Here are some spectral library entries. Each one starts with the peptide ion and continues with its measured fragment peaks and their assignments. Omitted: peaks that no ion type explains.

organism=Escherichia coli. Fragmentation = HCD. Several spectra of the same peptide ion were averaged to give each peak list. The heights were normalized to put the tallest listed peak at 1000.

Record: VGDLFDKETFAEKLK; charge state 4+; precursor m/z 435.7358
120.082, 1000 "Imm-F"
129.103, 722 "a2"
130.087, 126 "y1-NH3"
145.061, 86 "internal-GD-CO"
147.113, 209 "y1"
157.098, 66 "b2"
173.057, 107 "internal-GD"
201.124, 284 "internal-DL-CO"
229.119, 53 "internal-DL"
242.188, 42 "y2-H2O"
244.130, 110 "a3"
260.198, 156 "y2"
272.125, 62 "b3"
286.141, 116 "internal-GDL"
294.691, 51 "y5(2+)"
329.184, 65 "internal-AEK"
359.194, 83 "internal-KET"
368.225, 44 "y6(2+)"
371.231, 41 "internal-EKL"
373.180, 38 "internal-DKE"
388.293, 113 "y3"
391.199, 38 "internal-FDK"
442.269, 82 "internal-AEKL"
490.276, 48 "y12(3+)"
499.326, 49 "y4-H2O"
517.337, 162 "y4"
520.241, 68 "internal-FDKE"
547.319, 144 "y9(2+)"
588.375, 347 "y5"
595.827, 45 "y10-H2O(2+)"
596.322, 57 "y10-NH3(2+)"
604.833, 171 "y10(2+)"
669.361, 90 "y11-H2O(2+)"
678.366, 374 "y11(2+)"
734.910, 103 "y12(2+)"
836.491, 164 "y7"
947.525, 54 "y8-H2O"
965.533, 154 "y8"
Estimated confidence: confident, 99%

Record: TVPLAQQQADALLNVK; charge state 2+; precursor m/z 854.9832
101.071, 262 "Imm-Q"
129.103, 512 "y1-H2O"
130.087, 361 "y1-NH3"
147.113, 616 "y1"
173.129, 1000 "a2"
201.124, 425 "b2"
246.182, 304 "y2"
282.181, 661 "internal-PLA"
298.177, 144 "b3"
300.156, 227 "internal-DAL"
315.130, 166 "internal-QAD"
360.226, 389 "y3"
410.241, 259 "internal-PLAQ"
473.310, 364 "y4"
538.299, 108 "internal-PLAQQ"
586.395, 171 "y5"
657.430, 246 "y6"
772.462, 118 "y7"
843.497, 227 "y8"
971.559, 190 "y9"
1082.592, 115 "y10-NH3"
1099.615, 133 "y10"
1298.709, 174 "y12"
Estimated confidence: confident, 99%

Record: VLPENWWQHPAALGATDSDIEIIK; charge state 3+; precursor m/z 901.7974
199.108, 563 "internal-PE-CO"
211.144, 137 "internal-LP"
213.160, 507 "b2"
227.103, 711 "internal-PE"
235.119, 111 "internal-HP"
240.134, 292 "internal-PAA"
260.197, 405 "y2"
341.146, 601 "internal-PEN"
353.219, 96 "internal-PAAL"
373.281, 220 "y3"
452.204, 152 "internal-WQH"
502.324, 202 "y4"
527.224, 236 "internal-PENW"
615.407, 290 "y5"
713.304, 149 "internal-PENWW"
757.410, 240 "y15(2+)"
817.465, 406 "y7"
831.081, 385 "y22(3+)"
841.362, 244 "internal-PENWWQ"
932.493, 317 "y8"
983.008, 202 "y18(2+)"
1033.541, 456 "y9"
1104.574, 283 "y10"
1133.070, 298 "y20(2+)"
1161.600, 1000 "y11"
1197.593, 168 "y21(2+)"
1246.123, 565 "y22(2+)"
1274.684, 340 "y12"
1345.721, 244 "y13"
1416.757, 130 "y14"
1513.813, 720 "y15"
1650.866, 154 "y16"
Estimated confidence: confident, 99%

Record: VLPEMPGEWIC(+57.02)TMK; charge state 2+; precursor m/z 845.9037
129.102, 49 "y1-H2O"
130.086, 38 "y1-NH3"
147.113, 71 "y1"
159.092, 49 "Imm-W"
185.165, 320 "a2"
213.160, 143 "b2"
284.124, 64 "internal-PGE"
379.200, 38 "y3"
439.255, 35 "b4"
470.203, 54 "internal-PGEW"
539.231, 181 "y4"
561.259, 32 "y9(2+)"
583.286, 42 "internal-PGEWI"
652.314, 77 "y5"
838.393, 106 "y6"
1024.457, 100 "y8"
1121.511, 1000 "y9"
1252.551, 193 "y10"
1381.592, 63 "y11"
1478.644, 123 "y12"
Estimated confidence: confident, 99%

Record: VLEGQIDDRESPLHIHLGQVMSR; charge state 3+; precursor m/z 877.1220
185.166, 537 "a2"
186.089, 104 "internal-GQ"
213.161, 353 "b2"
464.249, 416 "y8(2+)"
520.791, 184 "y9(2+)"
589.319, 307 "y10(2+)"
620.323, 84 "y5"
677.344, 1000 "y6"
694.388, 113 "y12(2+)"
737.903, 138 "y13(2+)"
763.396, 205 "y20(3+)"
790.429, 815 "y7"
795.405, 986 "b14(2+)"
806.411, 228 "y21(3+)"
844.105, 185 "y22(3+)"
851.947, 454 "b15(2+)"
870.432, 90 "b8"
871.128, 202 "p-H2O(3+)"
871.456, 456 "p-NH3(3+)"
880.478, 331 "y15(2+)"
920.478, 411 "b16(2+)"
937.992, 248 "y16(2+)"
977.020, 216 "b17(2+)"
995.506, 165 "y17(2+)"
1040.574, 553 "y9"
1052.047, 161 "y18(2+)"
1144.597, 351 "y20(2+)"
1155.571, 131 "b10"
1177.631, 146 "y10"
1200.106, 107 "y21-H2O(2+)"
1200.606, 173 "y21-NH3(2+)"
1209.118, 492 "y21(2+)"
1242.605, 199 "b11"
1265.655, 89 "y22(2+)"
1424.743, 149 "a13"
1452.744, 722 "b13"
1589.800, 191 "b14"
1702.889, 157 "b15"
Estimated confidence: confident, 99%